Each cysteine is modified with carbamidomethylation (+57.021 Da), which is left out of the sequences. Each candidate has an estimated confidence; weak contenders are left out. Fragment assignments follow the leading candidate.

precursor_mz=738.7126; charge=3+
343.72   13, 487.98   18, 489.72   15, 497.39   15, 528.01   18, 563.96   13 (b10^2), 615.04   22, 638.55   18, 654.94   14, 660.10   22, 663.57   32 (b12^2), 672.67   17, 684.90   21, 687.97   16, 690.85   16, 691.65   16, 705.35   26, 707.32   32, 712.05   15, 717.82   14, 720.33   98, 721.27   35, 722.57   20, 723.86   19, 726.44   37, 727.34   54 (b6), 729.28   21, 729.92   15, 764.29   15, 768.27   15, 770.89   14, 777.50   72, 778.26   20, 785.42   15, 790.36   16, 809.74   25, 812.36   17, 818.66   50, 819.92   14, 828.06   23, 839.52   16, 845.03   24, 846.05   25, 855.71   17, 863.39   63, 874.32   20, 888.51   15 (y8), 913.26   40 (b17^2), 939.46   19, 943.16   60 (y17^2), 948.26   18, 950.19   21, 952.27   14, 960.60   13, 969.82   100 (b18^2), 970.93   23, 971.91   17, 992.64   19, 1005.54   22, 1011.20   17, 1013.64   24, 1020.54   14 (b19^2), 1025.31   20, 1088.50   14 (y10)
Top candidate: EAEPWNDKGVEAEVTAVLTR [0.98]
Molecular formula: C96H152N26O34
Precursor error: +8.8 ppm
Matched intensity: 21%
Backbone bonds with an ion: 7 of 19
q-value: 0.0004
Protein match: Ribonuclease R (rnr, A0A2T5IN73)
Location: 119-138
Organism: Trichococcus patagoniensis

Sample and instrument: The sample comes from Trichococcus patagoniensis. The sample: strain: DSM 18806T; material: cells; treatment: growth at 0 °C; extract: French press lysate, in-gel tryptic digest; fraction: gel slice b. The peptides result from digestion with trypsin. Run on LTQ Orbitrap, fragmented with CID. Fragment tolerance: 0.5 m/z.